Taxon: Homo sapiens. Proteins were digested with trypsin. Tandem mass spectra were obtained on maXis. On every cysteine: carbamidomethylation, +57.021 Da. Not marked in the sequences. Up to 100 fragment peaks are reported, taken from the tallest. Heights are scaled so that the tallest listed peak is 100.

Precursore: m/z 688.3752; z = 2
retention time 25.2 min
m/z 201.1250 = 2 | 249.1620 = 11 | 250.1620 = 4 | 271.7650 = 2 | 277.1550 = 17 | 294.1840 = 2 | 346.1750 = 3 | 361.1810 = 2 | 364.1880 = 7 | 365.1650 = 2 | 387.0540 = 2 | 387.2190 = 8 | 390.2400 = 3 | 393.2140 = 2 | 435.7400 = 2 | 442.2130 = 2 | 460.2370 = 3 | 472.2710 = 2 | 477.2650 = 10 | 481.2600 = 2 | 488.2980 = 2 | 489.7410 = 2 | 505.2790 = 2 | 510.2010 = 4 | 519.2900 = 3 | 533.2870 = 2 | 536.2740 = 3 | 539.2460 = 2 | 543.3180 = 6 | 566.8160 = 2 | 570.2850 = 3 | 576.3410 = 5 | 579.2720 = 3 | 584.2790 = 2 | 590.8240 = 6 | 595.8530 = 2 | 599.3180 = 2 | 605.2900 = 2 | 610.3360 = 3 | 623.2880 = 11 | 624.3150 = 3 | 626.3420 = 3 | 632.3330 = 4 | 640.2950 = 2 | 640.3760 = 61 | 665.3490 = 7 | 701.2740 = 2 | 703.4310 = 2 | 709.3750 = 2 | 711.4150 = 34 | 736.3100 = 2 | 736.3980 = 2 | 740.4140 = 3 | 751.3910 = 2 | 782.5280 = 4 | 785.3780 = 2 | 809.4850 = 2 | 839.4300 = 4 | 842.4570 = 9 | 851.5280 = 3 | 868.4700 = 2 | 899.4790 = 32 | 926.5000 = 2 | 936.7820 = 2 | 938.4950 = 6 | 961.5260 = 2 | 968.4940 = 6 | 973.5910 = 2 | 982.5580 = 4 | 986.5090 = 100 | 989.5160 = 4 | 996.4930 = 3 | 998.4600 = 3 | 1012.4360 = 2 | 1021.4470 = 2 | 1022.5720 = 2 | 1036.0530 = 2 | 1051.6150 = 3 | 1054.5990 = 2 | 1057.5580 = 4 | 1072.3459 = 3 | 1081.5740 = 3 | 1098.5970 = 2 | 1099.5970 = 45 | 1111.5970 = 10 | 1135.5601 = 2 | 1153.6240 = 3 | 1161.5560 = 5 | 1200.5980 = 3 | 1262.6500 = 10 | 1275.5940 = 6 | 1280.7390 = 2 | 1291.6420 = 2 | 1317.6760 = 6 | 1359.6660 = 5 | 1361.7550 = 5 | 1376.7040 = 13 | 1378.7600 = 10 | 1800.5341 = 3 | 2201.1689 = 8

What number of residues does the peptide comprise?
It has 13 residues.

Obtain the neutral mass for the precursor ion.
1374.736 Da, where the mass equals 2 times (m/z − 1.00728).

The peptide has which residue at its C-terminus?
Residue: alanine (A).

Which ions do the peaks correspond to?
internal IS 201.1250; a2 249.1620; b2 277.1550; internal YIS-H2O 346.1750; internal YIS 364.1880; y4 387.2190; b3 390.2400; b4 477.2650; y5 543.3180; y6 640.3760; y7 711.4150; y8 842.4570; y9 899.4790; a9 961.5260; y10-H2O 968.4940; y10 986.5090; b9 989.5160; y11-H2O 1081.5740; y11 1099.5970; y12 1262.6500

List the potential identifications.
IYISGMAPRPSLA - 99%

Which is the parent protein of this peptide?
Vitronectin (VTN, P04004), residues 354 to 366.

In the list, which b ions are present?
b2, b3, b4 and b9.

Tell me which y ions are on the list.
y4, y5, y6, y7, y8, y9, y10, y11 and y12.

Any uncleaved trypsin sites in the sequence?
Zero.